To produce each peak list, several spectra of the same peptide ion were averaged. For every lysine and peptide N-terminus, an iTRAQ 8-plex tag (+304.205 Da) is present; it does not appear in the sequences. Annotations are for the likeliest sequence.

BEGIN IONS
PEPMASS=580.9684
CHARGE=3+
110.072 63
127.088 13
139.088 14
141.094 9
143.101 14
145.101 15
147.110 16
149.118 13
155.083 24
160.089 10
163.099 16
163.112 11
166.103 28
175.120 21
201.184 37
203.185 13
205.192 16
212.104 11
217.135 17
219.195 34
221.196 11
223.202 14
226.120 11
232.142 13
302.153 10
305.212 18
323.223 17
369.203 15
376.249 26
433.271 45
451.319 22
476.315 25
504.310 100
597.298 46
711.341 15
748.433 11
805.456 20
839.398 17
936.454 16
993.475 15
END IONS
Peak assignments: {"175.12": "y1", "232.14": "y2", "369.20": "y3", "597.30": "y5", "711.34": "y6", "839.40": "y8", "936.45": "y9", "993.48": "y10", "376.25": "b1", "433.27": "b2", "504.31": "b3", "748.43": "b5", "805.46": "b6", "476.32": "a3", "127.09": "internal-GP-CO", "155.08": "internal-GP", "212.10": "internal-NP", "226.12": "internal-GAP", "302.15": "internal-PFG", "110.07": "H immonium", "305.21": "tag ion"}
Putative peptide: AGAPFGPGANPMHGR
Confidence: 0.99
Modified residues: only the fixed ones
Matched intensity: 62%
Cleavages seen: 11 of 14
From protein: Formate acetyltransferase 1 (pflB, P09373)
Position in protein: 626-640

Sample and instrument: Species: Escherichia coli. The technique used to fragment the peptides was HCD.